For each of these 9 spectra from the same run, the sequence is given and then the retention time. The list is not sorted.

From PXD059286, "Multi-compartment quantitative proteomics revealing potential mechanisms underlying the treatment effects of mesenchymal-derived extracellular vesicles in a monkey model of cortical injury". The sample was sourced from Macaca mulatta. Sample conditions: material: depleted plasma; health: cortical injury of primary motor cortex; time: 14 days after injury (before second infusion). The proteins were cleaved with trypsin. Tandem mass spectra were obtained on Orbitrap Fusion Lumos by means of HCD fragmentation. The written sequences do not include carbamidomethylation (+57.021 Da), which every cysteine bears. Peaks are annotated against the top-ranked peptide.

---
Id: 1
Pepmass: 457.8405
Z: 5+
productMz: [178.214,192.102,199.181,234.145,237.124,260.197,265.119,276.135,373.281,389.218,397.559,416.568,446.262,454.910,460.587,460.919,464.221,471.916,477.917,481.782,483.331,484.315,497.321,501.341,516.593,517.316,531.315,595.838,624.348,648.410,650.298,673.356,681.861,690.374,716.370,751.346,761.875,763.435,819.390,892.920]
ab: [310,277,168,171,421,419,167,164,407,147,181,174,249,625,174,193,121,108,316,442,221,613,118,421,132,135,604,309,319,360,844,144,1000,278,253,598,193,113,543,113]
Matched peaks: 260.197 -> y2 +LK, 373.281 -> y3 +L, 501.341 -> y4 +Q, 648.410 -> y5 +F, 763.435 -> y6 +D, 497.321 -> b4, 446.262 -> b7++ +KEH, 481.782 -> b8++ +A, 531.315 -> b9++ +V, 595.838 -> b10++ +E, 397.559 -> b10+++, 624.348 -> b11++ +G, 416.568 -> b11+++, 681.861 -> b12++ +D, 454.910 -> b12+++, 761.875 -> b13++ +C, 819.390 -> b14++ +D, 892.920 -> b15++ +F, 483.331 -> y4-H2O, 484.315 -> y4-NH3, 276.135 -> internal-FQ, 389.218 -> internal-FQL
Suggested sequence: VRQLKEHAVEGDCDFQLLK
Confidence: firm
RT: 52.0 min

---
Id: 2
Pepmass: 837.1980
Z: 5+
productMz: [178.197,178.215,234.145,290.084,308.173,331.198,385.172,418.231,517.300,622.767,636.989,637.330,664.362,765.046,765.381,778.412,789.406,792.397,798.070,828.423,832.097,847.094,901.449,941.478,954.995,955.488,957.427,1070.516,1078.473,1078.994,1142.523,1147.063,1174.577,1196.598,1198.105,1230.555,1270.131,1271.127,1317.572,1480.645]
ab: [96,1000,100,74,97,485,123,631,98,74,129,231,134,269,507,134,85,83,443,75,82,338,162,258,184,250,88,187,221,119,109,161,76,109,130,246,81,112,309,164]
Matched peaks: 234.145 -> y2 +SK, 331.198 -> y3 +P, 418.231 -> y4 +S, 517.300 -> y5 +V, 664.362 -> y6 +F, 778.412 -> y7 +N, 941.478 -> y8 +Y, 1070.516 -> y9 +E, 1230.555 -> y10 +C, 1317.572 -> y11 +S, 1480.645 -> y12 +Y, 308.173 -> b3 +HGI, 957.427 -> b8, 954.995 -> b16++, 636.989 -> b16+++, 1147.063 -> b20++, 765.046 -> b20+++, 1196.598 -> b21++ +V, 798.070 -> b21+++, 1270.131 -> b22++ +F, 847.094 -> b22+++, 901.449 -> b23+++ +Y, 789.406 -> b13-NH3++, 385.172 -> internal-PTGE, 637.330 -> b16+++ iso1, 765.381 -> b20+++ iso1
Suggested sequence: HGILYDEEKHKPFSQVPTGEVFYYSCEYNFVSPSK
Confidence: firm
RT: 101.0 min

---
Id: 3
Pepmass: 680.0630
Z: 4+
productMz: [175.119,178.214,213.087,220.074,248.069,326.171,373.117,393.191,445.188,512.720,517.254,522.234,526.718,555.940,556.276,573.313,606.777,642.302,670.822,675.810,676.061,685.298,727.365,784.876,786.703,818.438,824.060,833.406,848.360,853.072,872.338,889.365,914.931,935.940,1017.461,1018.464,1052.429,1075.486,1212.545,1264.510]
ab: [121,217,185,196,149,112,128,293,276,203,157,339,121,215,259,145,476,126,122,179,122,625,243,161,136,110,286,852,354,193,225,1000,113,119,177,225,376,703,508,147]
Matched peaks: 175.119 -> y1 +R, 393.191 -> y3 +SM, 522.234 -> y4 +E, 685.298 -> y5 +Y, 848.360 -> y6 +Y, 1018.464 -> y8 +GL, 1075.486 -> y9 +G, 1212.545 -> y10 +H, 606.777 -> y10++, 670.822 -> y11++ +K, 727.365 -> y12++ +I, 784.876 -> y13++ +D, 833.406 -> y14++ +P, 555.940 -> y14+++, 914.931 -> y15++ +Y, 824.060 -> y20+++, 853.072 -> y21+++ +S, 248.069 -> b2 +CS, 517.254 -> b4 +LR, 889.365 -> b7 +PCD, 445.188 -> b7++, 1052.429 -> b8 +Y, 526.718 -> b8++, 1264.510 -> b10 +PD, 872.338 -> b7-NH3, 220.074 -> a2, 675.810 -> precursor-NH3++++, 213.087 -> internal-PD, 326.171 -> internal-PDI, 373.117 -> internal-PCD, 556.276 -> y14+++ iso1, 676.061 -> precursor-NH3++++ iso1
Suggested sequence: CSLRPCDYPDIKHGGLYYESMR
Confidence: firm
RT: 64.0 min

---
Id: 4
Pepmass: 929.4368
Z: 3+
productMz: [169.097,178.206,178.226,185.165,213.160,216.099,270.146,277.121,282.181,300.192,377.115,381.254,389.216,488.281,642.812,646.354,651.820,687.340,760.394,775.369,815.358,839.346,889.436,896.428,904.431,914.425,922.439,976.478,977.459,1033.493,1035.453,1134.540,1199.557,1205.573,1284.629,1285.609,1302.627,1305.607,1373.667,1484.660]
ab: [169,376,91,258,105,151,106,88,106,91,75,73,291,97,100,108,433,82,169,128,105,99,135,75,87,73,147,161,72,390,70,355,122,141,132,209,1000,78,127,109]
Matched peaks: 389.216 -> y3 +NQK, 488.281 -> y4 +V, 646.354 -> y6 +SA, 760.394 -> y7 +N, 889.436 -> y8 +E, 976.478 -> y9 +S, 1033.493 -> y10 +G, 1134.540 -> y11 +T, 1205.573 -> y12 +A, 1302.627 -> y13 +P, 651.820 -> y13++, 1373.667 -> y14 +A, 687.340 -> y14++, 213.160 -> b2 +LV, 300.192 -> b3 +S, 775.369 -> b7, 922.439 -> b8 +F, 1484.660 -> b13, 1284.629 -> y13-H2O, 1285.609 -> y13-NH3, 642.812 -> y13-H2O++, 282.181 -> b3-H2O, 381.254 -> b4-H2O, 904.431 -> b8-H2O, 185.165 -> a2, 169.097 -> internal-AP, 216.099 -> internal-SQ, 270.146 -> internal-PAT, 277.121 -> internal-FE, 377.115 -> internal-TCD
Suggested sequence: LVSVTCDFFESQAPATGSENSAVNQK
Confidence: firm
RT: 98.1 min

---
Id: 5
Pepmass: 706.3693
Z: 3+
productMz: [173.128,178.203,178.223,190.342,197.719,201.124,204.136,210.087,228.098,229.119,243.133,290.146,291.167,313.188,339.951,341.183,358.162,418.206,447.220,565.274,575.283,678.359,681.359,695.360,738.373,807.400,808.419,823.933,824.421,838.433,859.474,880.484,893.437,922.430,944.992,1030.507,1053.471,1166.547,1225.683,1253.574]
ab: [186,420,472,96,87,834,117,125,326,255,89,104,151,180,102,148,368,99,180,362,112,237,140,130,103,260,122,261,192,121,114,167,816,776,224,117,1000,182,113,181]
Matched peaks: 204.136 -> y2 +GK, 291.167 -> y3 +S, 681.359 -> y6 +YNI, 341.183 -> y6++, 893.437 -> y8 +PD, 447.220 -> y8++, 695.360 -> y12++, 823.933 -> y14++ +EK, 944.992 -> y16++ +EI, 229.119 -> b2 +DL, 358.162 -> b3 +E, 201.124 -> a2
Suggested sequence: DLEIEKVLFHPDYNISGK
Confidence: firm
Likely interfering peptide: ASSIMDELFQDR (2+, m/z 706.33): 290.146 -> y2, 418.206 -> y3, 565.274 -> y4, 678.359 -> y5, 807.400 -> y6, 922.430 -> y7, 1053.471 -> y8, 1166.547 -> y9
RT: 116.7 min

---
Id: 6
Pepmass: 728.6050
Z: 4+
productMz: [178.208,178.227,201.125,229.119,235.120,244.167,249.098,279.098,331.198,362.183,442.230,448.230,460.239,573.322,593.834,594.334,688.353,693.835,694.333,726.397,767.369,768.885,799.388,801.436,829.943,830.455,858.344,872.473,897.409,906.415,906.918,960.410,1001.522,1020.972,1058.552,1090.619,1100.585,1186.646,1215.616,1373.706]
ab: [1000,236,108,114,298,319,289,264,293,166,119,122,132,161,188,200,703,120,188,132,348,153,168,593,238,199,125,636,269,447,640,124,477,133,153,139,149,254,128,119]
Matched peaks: 244.167 -> y2 +PK, 331.198 -> y3 +S, 460.239 -> y4 +E, 573.322 -> y5 +L, 688.353 -> y6 +D, 801.436 -> y7 +L, 872.473 -> y8 +A, 1001.522 -> y9 +E, 1100.585 -> y10 +V, 1215.616 -> y11 +D, 235.120 -> b2 +HP, 448.230 -> b4 +NV, 799.388 -> b7 +FGF, 693.835 -> b12++, 767.369 -> b13++ +F, 906.415 -> b15++ +YD, 442.230 -> y4-H2O, 897.409 -> b15-H2O++, 201.125 -> internal-DL-CO, 229.119 -> internal-DL, 279.098 -> internal-YD, 694.333 -> b12++ iso1, 906.918 -> b15++ iso1
Suggested sequence: HPNVFGFCKADLFYDVEALDLESPK
Confidence: firm
RT: 138.2 min

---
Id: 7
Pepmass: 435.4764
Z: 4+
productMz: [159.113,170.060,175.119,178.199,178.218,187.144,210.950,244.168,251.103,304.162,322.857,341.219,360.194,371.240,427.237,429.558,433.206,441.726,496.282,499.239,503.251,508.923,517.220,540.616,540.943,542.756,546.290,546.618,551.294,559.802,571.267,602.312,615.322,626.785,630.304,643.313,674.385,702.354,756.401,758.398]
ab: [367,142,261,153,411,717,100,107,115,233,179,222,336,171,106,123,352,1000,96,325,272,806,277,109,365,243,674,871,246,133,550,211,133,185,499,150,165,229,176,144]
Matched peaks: 175.119 -> y1 +R, 304.162 -> y2 +E, 360.194 -> y6++, 441.726 -> y7++ +Y, 499.239 -> y8++ +D, 542.756 -> y9++ +S, 571.267 -> y10++ +G, 508.923 -> y13+++ +RVQ, 546.618 -> y14+++ +L, 371.240 -> b3 +TLR, 615.322 -> y5-NH3, 702.354 -> y6-NH3, 626.785 -> y11-NH3++, 187.144 -> a2, 251.103 -> internal-YS
Suggested sequence: TLRVQGSDYSATRER
Confidence: firm
Likely interfering peptide: CREALKLEER (3+, m/z 435.23): 433.206 -> y3, 517.220 -> b4, 546.290 -> y4, 630.304 -> b5, 674.385 -> y5, 758.398 -> b6
RT: 26.0 min

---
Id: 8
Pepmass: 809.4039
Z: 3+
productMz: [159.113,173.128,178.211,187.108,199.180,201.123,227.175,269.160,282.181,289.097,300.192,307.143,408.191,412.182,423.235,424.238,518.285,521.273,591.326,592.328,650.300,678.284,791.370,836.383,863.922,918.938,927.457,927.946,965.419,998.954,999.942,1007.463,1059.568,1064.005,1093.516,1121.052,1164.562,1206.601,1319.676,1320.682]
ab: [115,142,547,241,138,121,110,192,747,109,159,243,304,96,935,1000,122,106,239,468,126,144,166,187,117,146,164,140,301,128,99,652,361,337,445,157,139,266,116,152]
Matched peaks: 307.143 -> y2 +CK, 408.191 -> y3 +T, 521.273 -> y4 +I, 836.383 -> y7 +GEE, 965.419 -> y8 +E, 1093.516 -> y9 +K, 1206.601 -> y10 +I, 1319.676 -> y11 +L, 927.457 -> y15++, 1007.463 -> y16++ +C, 1064.005 -> y17++ +L, 187.108 -> b2 +VS, 300.192 -> b3 +L, 918.938 -> y15-NH3++, 998.954 -> y16-NH3++, 282.181 -> b3-H2O, 159.113 -> a2, 173.128 -> internal-SL-CO, 199.180 -> internal-LL-CO, 201.123 -> internal-SL, 227.175 -> internal-LL, 289.097 -> internal-CQ, 1320.682 -> y11 iso1
Suggested sequence: VSLLCQENYLIKEGEEITCK
Confidence: firm
RT: 117.4 min

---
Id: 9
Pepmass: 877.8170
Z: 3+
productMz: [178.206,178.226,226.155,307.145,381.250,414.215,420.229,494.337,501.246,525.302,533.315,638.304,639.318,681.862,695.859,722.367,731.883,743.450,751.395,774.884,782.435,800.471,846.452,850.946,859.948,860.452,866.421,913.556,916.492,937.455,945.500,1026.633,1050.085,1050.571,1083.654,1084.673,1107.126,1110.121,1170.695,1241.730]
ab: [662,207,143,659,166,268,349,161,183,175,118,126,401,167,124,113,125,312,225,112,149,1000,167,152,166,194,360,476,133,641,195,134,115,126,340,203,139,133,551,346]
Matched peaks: 307.145 -> y2 +CK, 420.229 -> y3 +I, 533.315 -> y4 +I, 743.450 -> y6 +PL, 800.471 -> y7 +G, 913.556 -> y8 +I, 1026.633 -> y9 +L, 1083.654 -> y10 +G, 1170.695 -> y11 +S, 1241.730 -> y12 +A, 414.215 -> b3 +IYH, 501.246 -> b4 +S, 638.304 -> b5 +H, 751.395 -> b6 +I, 866.421 -> b7 +D, 937.455 -> b8 +A, 639.318 -> b11++ +PKD, 695.859 -> b12++ +I, 859.948 -> b16++, 916.492 -> b17++ +I, 722.367 -> b13-H2O++, 850.946 -> b16-H2O++, 226.155 -> internal-PK, 381.250 -> internal-LIGP, 525.302 -> internal-PKDIA, 860.452 -> b16++ iso1
Suggested sequence: IYHSHIDAPKDIASGLIGPLIICK
Confidence: firm
RT: 109.6 min